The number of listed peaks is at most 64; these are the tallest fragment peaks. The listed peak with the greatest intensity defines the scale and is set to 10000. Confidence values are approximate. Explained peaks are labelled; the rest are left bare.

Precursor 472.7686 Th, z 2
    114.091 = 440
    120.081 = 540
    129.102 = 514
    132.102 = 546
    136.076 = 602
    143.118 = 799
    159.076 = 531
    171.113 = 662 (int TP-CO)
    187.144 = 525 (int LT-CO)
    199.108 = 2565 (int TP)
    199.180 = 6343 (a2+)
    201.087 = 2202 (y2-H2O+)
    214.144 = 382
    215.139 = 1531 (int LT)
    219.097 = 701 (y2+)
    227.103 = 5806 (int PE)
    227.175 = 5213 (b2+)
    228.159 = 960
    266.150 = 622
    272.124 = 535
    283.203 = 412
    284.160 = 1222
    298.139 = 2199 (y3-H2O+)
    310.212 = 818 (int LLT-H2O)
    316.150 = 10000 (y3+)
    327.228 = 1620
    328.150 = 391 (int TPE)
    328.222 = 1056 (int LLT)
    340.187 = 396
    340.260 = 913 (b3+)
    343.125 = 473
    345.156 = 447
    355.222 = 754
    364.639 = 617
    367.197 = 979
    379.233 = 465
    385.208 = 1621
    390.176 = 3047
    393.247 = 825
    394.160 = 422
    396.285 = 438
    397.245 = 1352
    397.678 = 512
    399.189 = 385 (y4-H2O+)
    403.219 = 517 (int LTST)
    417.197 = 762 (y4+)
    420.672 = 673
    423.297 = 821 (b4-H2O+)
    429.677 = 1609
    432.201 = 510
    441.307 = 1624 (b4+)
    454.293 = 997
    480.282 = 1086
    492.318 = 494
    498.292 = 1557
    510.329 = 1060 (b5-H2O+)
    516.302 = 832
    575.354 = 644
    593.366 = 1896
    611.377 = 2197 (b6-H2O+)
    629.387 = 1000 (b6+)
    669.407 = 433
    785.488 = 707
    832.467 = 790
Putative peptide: LLLTSTPEA
Est. probability: 99%
Competing matches: n/a
Modifications: none
Elemental formula: C42H73N9O15
Calculated mass: 943.5226 Da
Bonds covered: 6 of 8
Species: Homo sapiens
Observed mass: 943.523 Da
Order not shown by the fragments: E8-A9

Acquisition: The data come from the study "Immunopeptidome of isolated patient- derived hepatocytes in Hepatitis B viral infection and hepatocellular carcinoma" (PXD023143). The biological source of the sample is Homo sapiens. The sample: extract: HLA-I bound peptides (immunoprecipitation). Enzyme: none (no digestion step). Precursors were fragmented using HCD; instrument: Orbitrap Fusion Lumos.